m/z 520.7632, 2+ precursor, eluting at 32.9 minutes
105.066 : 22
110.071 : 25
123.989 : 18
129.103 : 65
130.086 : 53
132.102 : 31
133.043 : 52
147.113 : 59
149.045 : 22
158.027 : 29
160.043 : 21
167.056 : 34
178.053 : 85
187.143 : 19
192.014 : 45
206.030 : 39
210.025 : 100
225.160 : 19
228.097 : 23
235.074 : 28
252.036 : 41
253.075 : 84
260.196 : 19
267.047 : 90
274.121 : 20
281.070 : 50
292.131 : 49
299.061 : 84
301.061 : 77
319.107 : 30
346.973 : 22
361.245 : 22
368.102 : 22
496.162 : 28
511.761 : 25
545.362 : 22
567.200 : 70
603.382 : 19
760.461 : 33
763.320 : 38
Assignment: C(pyrocam)HSQALTIK
Probability: 75%
Could also be: something else - 25%
Observed mass: 1039.512 Da
Fragment annotation:
105.066 : 22 [?]
110.071 : 25 [imm(H)]
123.989 : 18 [?]
129.103 : 65 [y1-H2O+]
130.086 : 53 [y1-NH3+]
132.102 : 31 [?]
133.043 : 52 [?]
147.113 : 59 [y1+]
149.045 : 22 [?]
158.027 : 29 [?]
160.043 : 21 [?]
167.056 : 34 [?]
178.053 : 85 [?]
187.143 : 19 [?]
192.014 : 45 [?]
206.030 : 39 [?]
210.025 : 100 [?]
225.160 : 19 [?]
228.097 : 23 [?]
235.074 : 28 [?]
252.036 : 41 [?]
253.075 : 84 [a2+]
260.196 : 19 [y2+]
267.047 : 90 [?]
274.121 : 20 [?]
281.070 : 50 [b2+]
292.131 : 49 [?]
299.061 : 84 [?]
301.061 : 77 [?]
319.107 : 30 [?]
346.973 : 22 [?]
361.245 : 22 [y3+]
368.102 : 22 [b3+]
496.162 : 28 [b4+]
511.761 : 25 [precursor-H2O++]
545.362 : 22 [y5+]
567.200 : 70 [b5+]
603.382 : 19 [?]
760.461 : 33 [y7+]
763.320 : 38 [b7-H2O+]

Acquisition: Protease used: trypsin.